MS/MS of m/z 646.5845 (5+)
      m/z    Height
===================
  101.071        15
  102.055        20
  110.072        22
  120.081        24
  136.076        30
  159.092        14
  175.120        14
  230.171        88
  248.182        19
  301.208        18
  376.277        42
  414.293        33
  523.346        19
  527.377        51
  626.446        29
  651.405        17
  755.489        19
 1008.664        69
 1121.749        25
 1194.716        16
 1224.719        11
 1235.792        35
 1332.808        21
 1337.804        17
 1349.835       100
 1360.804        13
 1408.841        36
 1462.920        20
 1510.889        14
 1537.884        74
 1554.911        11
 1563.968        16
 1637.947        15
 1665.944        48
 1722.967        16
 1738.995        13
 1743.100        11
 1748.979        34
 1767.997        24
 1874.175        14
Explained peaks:
y1: 376.277
y2: 523.346
y3: 651.405
y4: 1008.664
y5: 1121.749
y6: 1235.792
y7: 1349.835
y8: 1462.920
y9: 1563.968
b1: 301.208
b2: 414.293
b3: 527.377
b4: 626.446
b5: 755.489
b9: 1224.719
b10: 1337.804
b11: 1408.841
b12: 1537.884
b13: 1665.944
y7-NH3: 1332.808
b14-H2O: 1748.979
a13: 1637.947
imm. Q: 101.071
imm. E: 102.055
imm. F: 120.081
intact tag: 230.171
Call: (+229.16)-ALIVEPSRELAEQTLNNIK(+229.16)QFK(+229.16)
Confidence: confident
Modified residues: a TMT 6/10/11-plex tag on the N-terminus, a TMT 6/10/11-plex tag on K19 and a TMT 6/10/11-plex tag on K22; Elemental formula: C137[13C]12H249N34[15N]3O41; Precursor error: +0.3 ppm; Matched intensity: 79%; Cleavages seen: 18 of 21; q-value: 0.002; Source protein: ATP-dependent RNA helicase DDX1 (DDX1, Q92499); Precursor neutral mass: 3227.886 Da; Order not fixed by the main ion series: P6-E9

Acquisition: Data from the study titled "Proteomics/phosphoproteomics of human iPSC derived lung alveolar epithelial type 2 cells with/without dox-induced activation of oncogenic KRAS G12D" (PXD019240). The sample analysed here came from Homo sapiens. Sample conditions: strain: iPSC line with NKX2-1 GFP and SFTPC tdTomato reporters; material: iPSC-derived alveolar epithelial type 2 cells; genotype: doxycycline-inducible KRAS G12D in AAVS1; extract: whole proteome; tmt mix: doxycycline vs vehicle. The protein sample was treated with trypsin for digestion. Measured on Q Exactive HF-X. The software merged each recognised isotope cluster into one peak at charge 1.